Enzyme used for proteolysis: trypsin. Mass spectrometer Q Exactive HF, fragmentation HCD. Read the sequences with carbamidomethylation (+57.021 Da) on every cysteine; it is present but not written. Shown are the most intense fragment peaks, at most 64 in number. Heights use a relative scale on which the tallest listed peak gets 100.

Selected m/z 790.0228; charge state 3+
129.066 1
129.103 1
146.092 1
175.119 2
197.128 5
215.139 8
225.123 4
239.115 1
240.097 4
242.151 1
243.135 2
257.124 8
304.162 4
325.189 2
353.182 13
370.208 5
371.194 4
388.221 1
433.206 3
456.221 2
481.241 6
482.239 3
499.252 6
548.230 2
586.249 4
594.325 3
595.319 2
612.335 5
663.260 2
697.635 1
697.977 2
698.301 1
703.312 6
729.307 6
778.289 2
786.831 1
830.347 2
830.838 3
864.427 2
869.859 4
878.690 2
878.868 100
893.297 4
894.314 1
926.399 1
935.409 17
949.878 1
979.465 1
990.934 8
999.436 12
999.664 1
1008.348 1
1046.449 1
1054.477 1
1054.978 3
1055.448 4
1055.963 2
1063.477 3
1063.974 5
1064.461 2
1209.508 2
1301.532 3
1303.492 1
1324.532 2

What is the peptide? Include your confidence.
EIQQLPSDRPPVDDDDDEER - 0.99

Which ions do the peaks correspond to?
175.119 y1, 197.128 PV internal, 215.139 a2, 225.123 b2-H2O, 242.151 IQ internal, 243.135 b2, 257.124 QQ internal, 304.162 y2, 353.182 b3-H2O, 370.208 IQQ internal, 371.194 b3, 433.206 y3, 456.221 PSDR internal, 481.241 b4-H2O, 499.252 b4, 548.230 y4, 594.325 b5-H2O, 595.319 b5-NH3, 612.335 b5, 663.260 y5, 729.307 y12(2+), 778.289 y6, 786.831 y13(2+), 830.347 y14(2+), 869.859 y15-H2O(2+), 878.868 y15(2+), 893.297 y7, 926.399 y16-H2O(2+), 935.409 y16(2+), 990.934 y17-NH3(2+), 999.436 y17(2+), 1008.348 y8, 1054.477 y18-H2O(2+), 1063.477 y18(2+), 1063.974 y18(2+) 13C, 1301.532 y11

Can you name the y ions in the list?
y1, y2, y3, y4, y5, y6, y7, y8, y11, y12, y13, y14, y15, y16, y17 and y18.

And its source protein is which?
Presenilin (psen1, A0A2U9CHK1), residues 371 to 390.

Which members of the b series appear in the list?
b2, b3, b4 and b5.